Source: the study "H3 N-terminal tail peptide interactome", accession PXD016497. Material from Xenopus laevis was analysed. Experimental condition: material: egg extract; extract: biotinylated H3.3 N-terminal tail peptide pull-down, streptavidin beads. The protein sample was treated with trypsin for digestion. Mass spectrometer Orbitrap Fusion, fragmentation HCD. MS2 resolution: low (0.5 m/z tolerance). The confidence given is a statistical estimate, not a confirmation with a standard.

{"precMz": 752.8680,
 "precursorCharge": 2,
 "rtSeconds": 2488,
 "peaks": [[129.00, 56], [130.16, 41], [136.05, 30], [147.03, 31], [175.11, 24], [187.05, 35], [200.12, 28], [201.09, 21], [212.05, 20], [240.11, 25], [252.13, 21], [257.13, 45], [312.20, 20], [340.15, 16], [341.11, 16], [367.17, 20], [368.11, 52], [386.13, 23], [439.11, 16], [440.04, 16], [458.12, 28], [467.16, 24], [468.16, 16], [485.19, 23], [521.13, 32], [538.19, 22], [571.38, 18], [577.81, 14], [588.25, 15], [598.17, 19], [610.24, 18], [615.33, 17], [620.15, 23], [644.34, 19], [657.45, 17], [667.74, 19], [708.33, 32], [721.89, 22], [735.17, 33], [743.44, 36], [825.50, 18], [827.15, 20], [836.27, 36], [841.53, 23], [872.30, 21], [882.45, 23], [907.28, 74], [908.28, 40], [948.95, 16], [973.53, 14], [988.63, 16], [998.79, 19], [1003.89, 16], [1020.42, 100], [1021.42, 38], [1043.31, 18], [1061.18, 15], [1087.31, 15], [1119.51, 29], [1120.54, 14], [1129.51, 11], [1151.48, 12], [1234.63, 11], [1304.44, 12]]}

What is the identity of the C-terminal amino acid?
K, that is, lysine.

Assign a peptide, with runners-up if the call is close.
EGAQVIATDVNEMK (confident, 99%)

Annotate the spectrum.
147.03 is y1; 521.13 is y4; 620.15 is y5; 735.17 is y6; 836.27 is y7; 907.28 is y8; 1020.42 is y9; 1119.51 is y10; 187.05 is b2; 386.13 is b4; 485.19 is b5; 598.17 is b6; 129.00 is y1-H2O; 240.11 is b3-H2O; 368.11 is b4-H2O; 467.16 is b5-H2O; 743.44 is precursor-H2O²⁺; 908.28 is y8+i; 1021.42 is y9+i; 1120.54 is y10+i

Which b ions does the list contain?
b2, b4, b5 and b6.

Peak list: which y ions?
y1, y4, y5, y6, y7, y8, y9 and y10.

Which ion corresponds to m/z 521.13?
The peak at m/z 521.13 is assigned to y4, which represents the last 4 residues (NEMK), charge 1+.